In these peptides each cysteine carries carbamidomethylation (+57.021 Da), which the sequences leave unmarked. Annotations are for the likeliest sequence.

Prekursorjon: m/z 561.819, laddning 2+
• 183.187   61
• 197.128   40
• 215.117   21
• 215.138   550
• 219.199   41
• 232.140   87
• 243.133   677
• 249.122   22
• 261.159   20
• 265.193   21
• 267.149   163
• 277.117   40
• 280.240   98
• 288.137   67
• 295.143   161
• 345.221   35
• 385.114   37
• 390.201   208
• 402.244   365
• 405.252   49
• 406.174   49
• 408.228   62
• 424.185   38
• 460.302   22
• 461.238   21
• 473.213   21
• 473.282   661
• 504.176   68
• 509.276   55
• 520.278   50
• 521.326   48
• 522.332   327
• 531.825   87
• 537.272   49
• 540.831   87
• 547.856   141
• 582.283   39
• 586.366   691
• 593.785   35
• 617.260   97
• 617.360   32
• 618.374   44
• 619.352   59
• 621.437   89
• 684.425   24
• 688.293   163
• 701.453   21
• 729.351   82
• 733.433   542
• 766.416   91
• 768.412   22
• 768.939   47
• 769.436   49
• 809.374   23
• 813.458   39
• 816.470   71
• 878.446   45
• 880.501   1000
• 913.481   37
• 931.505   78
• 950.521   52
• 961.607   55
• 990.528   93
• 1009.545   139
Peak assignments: 232.140 (y2), 345.221 (y3), 402.244 (y4), 473.282 (y5), 586.366 (y6), 733.433 (y7), 880.501 (y8), 1009.545 (y9), 243.133 (b2), 390.201 (b3), 537.272 (b4), 215.138 (a2), 509.276 (a4), 249.122 (int. EF-CO), 261.159 (int. FL), 267.149 (int. FF-CO), 277.117 (int. EF), 295.143 (int. FF), 406.174 (int. EFF-H2O), 408.228 (int. FFL), 424.185 (int. EFF)
Proposed sequence: LEFFLAGIGR
P(correct): 0.99
Other candidates: none found
Explained intensity: 68%
Protein's organism: Homo sapiens
Observed mass: 1121.623 Da
Order not shown by the fragments: G9-R10

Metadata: Sampled organism(s): Homo sapiens. Conditions of this sample: strain: BT-474; material: cultured breast cancer cells; extract: full proteome, hydrophilic strong anion exchange fractionation; fraction: 15. Fragmented using HCD.